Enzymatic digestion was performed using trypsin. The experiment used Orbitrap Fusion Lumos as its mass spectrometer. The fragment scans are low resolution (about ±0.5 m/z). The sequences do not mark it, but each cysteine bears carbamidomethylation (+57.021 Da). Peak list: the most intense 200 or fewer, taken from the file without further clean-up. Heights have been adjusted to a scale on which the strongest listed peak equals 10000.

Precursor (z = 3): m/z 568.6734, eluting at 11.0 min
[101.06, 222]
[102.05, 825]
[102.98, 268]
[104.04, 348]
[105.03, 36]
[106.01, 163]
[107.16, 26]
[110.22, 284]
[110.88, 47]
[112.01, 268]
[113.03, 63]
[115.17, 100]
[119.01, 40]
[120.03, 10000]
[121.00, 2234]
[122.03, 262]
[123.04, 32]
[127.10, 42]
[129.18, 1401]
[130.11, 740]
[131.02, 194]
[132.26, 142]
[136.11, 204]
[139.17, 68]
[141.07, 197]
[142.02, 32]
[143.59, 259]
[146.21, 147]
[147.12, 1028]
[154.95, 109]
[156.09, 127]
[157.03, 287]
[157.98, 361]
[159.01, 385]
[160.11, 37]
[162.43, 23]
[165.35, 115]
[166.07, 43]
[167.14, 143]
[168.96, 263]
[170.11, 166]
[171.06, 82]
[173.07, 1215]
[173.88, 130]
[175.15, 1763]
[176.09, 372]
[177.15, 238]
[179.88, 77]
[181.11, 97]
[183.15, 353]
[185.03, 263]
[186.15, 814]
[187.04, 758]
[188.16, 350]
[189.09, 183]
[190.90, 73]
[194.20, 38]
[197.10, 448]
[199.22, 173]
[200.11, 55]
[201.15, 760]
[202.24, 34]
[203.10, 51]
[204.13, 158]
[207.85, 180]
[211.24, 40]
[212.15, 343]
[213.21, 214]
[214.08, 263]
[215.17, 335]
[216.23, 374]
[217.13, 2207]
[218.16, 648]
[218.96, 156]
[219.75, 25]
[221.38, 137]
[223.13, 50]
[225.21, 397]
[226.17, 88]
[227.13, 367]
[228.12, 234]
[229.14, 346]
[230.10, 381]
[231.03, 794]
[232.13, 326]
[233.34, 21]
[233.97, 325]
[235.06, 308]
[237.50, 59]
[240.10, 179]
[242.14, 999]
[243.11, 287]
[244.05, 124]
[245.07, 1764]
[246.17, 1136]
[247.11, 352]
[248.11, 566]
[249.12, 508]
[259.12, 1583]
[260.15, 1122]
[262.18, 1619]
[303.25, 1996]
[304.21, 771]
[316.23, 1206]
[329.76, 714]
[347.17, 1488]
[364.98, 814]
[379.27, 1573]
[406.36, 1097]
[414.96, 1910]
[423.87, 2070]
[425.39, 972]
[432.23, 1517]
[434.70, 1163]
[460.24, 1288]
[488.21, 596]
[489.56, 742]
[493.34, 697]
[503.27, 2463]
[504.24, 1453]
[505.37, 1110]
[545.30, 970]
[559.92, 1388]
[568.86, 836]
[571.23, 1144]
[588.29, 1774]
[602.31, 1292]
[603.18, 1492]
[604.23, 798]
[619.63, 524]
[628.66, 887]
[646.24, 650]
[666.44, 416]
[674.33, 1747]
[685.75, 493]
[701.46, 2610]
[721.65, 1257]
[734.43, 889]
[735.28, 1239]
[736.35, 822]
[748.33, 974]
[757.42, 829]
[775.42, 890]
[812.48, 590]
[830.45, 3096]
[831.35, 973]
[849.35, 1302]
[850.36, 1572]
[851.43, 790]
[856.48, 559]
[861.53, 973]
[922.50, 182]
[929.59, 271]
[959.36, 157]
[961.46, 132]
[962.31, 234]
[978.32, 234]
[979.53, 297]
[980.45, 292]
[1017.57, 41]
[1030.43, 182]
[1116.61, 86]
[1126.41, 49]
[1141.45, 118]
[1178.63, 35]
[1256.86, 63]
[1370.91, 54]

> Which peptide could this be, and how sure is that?
RKFLETVELQISLK (0.99)

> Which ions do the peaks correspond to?
immonium F at 120.03, y1 at 147.12, b3^2+ at 217.13, y2-H2O at 242.14, y2 at 260.15, y3 at 347.17, b3 at 432.23, y4 at 460.24, b4 at 545.30, y5 at 588.29, b5 at 674.33, y6 at 701.46, b6-H2O at 757.42, b6 at 775.42, y7-H2O at 812.48, y7 at 830.45, y7 13C at 831.35, b7-H2O at 856.48, y8 at 929.59

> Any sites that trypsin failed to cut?
2 altogether: after R1 and K2.